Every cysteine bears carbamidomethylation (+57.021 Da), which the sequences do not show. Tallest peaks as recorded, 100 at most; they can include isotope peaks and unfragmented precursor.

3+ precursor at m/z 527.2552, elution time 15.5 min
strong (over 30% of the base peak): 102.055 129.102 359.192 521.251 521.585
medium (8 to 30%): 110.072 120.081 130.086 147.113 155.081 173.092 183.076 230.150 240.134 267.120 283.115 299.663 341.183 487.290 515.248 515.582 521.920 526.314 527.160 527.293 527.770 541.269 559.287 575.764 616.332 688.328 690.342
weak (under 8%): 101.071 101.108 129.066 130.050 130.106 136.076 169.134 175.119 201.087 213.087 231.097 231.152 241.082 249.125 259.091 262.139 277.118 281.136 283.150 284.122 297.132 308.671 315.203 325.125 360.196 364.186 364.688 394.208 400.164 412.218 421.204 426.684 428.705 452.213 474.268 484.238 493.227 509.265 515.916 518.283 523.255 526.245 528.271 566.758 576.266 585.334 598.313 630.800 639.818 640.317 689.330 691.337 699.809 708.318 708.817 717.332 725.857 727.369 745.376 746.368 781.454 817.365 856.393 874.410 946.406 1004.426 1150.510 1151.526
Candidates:
1. EATKFEEEEKPDK (prob. 99%)
Modified residues: none
Molecular formula: C68H106N16O27
Monoisotopic mass: 1578.7413 Da
Backbone bonds with an ion: 11 of 12
Taxon: Homo sapiens
Order taken from the database: F5-E6
Interpreted peaks: [(101.108, "imm K"), (102.055, "a1"), (120.081, "imm F"), (129.102, "y1-H2O"), (130.086, "y1-NH3"), (130.106, "y1-H2O+i"), (147.113, "y1"), (173.092, "a2"), (183.076, "b2-H2O"), (201.087, "b2"), (213.087, "internal PD"), (230.150, "internal TK"), (231.097, "internal EE-CO"), (231.152, "internal TK+i"), (241.082, "internal EE-H2O"), (249.125, "internal FE-CO"), (259.091, "internal EE"), (262.139, "y2"), (277.118, "internal FE"), (284.122, "b3-H2O"), (299.663, "y5-H2O(2+)"), (308.671, "y5(2+)"), (341.183, "y3-H2O"), (359.192, "y3"), (360.196, "y3+i"), (364.186, "y6-H2O(2+)"), (364.688, "y6-H2O(2+)+i"), (412.218, "b4-H2O"), (428.705, "y7-H2O(2+)"), (484.238, "y12(3+)"), (487.290, "y4"), (493.227, "y8-H2O(2+)"), (521.251, "p-H2O(3+)"), (521.585, "p-H2O(3+)+i"), (521.920, "p-H2O(3+)+2i"), (559.287, "b5-H2O"), (566.758, "y9-H2O(2+)"), (575.764, "y9(2+)"), (576.266, "y9(2+)+i"), (598.313, "y5-H2O"), (616.332, "y5"), (630.800, "y10-H2O(2+)"), (639.818, "y10(2+)"), (640.317, "y10(2+)+i"), (688.328, "b6-H2O"), (689.330, "b6-H2O+i"), (690.342, "y11(2+)"), (708.318, "b12-H2O(2+)"), (708.817, "b12-H2O(2+)+i"), (717.332, "b12(2+)"), (725.857, "y12(2+)"), (727.369, "y6-H2O"), (745.376, "y6"), (817.365, "b7-H2O"), (856.393, "y7-H2O"), (874.410, "y7"), (946.406, "b8-H2O"), (1150.510, "y9")]

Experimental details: organism=Homo sapiens. Sample details: tag: FLAG. Cleavage enzyme: trypsin. The peptide ions were fragmented by HCD.